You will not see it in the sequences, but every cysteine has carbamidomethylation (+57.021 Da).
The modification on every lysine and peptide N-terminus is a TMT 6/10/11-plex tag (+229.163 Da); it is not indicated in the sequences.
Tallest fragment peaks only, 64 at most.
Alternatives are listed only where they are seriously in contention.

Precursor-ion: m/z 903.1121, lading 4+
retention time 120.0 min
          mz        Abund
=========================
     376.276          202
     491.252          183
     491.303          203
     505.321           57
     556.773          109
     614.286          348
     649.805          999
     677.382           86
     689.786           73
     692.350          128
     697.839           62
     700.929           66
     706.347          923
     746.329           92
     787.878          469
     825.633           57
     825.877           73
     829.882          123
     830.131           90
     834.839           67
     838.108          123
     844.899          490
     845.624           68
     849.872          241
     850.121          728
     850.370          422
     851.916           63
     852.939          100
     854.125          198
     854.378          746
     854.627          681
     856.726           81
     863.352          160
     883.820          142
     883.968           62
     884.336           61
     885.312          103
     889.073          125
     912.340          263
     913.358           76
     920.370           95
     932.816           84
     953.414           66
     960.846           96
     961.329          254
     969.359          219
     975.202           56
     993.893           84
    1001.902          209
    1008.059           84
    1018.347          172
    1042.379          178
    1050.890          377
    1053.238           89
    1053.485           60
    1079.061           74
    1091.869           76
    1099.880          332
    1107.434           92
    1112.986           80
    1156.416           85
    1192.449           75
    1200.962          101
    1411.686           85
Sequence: HIGNTNDMDAIYNGPS[Phospho]DVS[Phospho]HGS[Phospho]T[Phospho]WDK (0.80)
Neutral mass: 3608.419 Da
Ion assignments:
y1: 376.276
b7 2+: 491.252
y2: 491.303
b8 2+: 556.773
b9 2+: 614.286
b10 2+: 649.805
y3: 677.382
b11-NH3 2+: 697.839
b11 2+: 706.347
b12 2+: 787.878
b13 2+: 844.899
y12-H3PO4 2+: 883.820
y13-H3PO4 2+: 912.340
y12 2+: 932.816
y13 2+: 961.329
y14-H3PO4 2+: 969.359
y14 2+: 1018.347
y15-H3PO4 2+: 1050.890
y15 2+: 1099.880
y16-H3PO4 2+: 1107.434
y16 2+: 1156.416
b11: 1411.686

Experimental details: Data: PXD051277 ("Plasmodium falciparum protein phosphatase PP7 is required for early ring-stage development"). The sample was sourced from Plasmodium falciparum 3D7. Sample conditions: strain: 3D7 DiCre PP7-HA:loxP; material: schizonts (saponin-lysed parasite pellet); medium: RPMI 1640 with Albumax II in human erythrocytes; extract: SMOAC phosphopeptide enrichment, basic reversed-phase fractionation; tmt channels: vehicle (DMSO) vs rapamycin-induced PP7 disruption, 5 each; fraction: fraction 4. Protease for the digest: trypsin. Acquired on Orbitrap Eclipse with CID.